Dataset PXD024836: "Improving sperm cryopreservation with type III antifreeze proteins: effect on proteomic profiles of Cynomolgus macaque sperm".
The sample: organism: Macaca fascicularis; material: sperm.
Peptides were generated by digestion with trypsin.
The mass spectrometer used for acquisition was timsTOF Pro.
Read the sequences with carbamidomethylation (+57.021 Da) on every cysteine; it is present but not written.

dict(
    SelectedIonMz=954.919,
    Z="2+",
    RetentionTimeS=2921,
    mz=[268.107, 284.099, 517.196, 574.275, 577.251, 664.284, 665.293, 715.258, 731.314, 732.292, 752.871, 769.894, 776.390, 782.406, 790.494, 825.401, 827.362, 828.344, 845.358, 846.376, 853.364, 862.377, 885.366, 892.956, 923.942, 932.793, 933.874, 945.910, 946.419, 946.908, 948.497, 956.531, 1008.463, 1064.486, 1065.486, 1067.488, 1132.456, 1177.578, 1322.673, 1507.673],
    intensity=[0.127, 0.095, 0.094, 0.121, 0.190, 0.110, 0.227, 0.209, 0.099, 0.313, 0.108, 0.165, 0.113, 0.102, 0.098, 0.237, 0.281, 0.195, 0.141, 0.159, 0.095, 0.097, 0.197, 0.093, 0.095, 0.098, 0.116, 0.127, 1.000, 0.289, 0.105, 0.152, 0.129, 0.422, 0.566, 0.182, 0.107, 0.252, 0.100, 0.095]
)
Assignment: WNTDNTLGTEISWEN[Deamidated]K
Confidence: 0.85
Theoretical neutral mass: 1907.8537 Da
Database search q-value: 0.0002
Fragment assignments: 577.251 -> y_4, 664.284 -> y_5, 1064.486 -> y_9, 1177.578 -> y_10, 1507.673 -> y_13, 517.196 -> b_4, 732.292 -> b_6, 845.358 -> b_7, 1132.456 -> b_10, 853.364 -> y_15-NH3²⁺, 284.099 -> b_2-NH3, 715.258 -> b_6-NH3, 827.362 -> b_7-H2O, 828.344 -> b_7-NH3, 885.366 -> b_8-NH3, 945.910 -> precursor-H2O²⁺, 946.419 -> precursor-NH3²⁺